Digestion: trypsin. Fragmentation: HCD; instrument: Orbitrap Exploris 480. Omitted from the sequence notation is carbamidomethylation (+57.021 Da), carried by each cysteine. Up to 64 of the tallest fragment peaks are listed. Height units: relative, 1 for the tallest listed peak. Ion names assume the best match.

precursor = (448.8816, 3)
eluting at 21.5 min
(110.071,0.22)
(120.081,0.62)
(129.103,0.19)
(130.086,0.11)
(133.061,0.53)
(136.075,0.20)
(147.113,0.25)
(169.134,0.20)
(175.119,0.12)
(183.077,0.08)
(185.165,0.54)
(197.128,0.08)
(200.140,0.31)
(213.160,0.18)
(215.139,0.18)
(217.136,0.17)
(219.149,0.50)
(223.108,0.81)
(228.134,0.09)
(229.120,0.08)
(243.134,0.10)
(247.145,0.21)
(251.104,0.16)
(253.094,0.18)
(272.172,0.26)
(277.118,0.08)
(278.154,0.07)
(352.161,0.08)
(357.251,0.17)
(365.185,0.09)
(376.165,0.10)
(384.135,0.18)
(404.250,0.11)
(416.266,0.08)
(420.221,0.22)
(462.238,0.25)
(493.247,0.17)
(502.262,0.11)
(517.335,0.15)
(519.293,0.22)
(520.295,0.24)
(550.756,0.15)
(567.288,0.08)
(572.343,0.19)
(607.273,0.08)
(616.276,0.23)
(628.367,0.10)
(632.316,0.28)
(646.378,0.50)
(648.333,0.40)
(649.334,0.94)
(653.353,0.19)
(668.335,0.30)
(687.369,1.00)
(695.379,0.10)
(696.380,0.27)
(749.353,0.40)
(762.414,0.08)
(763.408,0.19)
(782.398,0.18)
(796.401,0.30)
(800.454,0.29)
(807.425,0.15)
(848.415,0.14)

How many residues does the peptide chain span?
Number of residues: 12.

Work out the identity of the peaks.
223.108	y4-NH3++
749.353	y7
462.238	y4
147.113	y1
616.276	y11++
110.071	imm H
129.103	y1-H2O
384.135	int MDH
217.136	a2
493.247	y9++
550.756	y10++
848.415	y8
130.086	y1-NH3
365.185	y3
352.161	int DHV
607.273	y11-H2O++
278.154	y2

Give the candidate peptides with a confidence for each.
LMDHVGTEPSMK, almost certain, 99%

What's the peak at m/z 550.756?
The peak at m/z 550.756 is assigned to y10++, which represents the last 10 residues (DHVGTEPSMK), charge 2+.

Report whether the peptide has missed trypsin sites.
None present.

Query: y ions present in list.
y1, y2, y3, y4, y7, y8, y9, y10 and y11.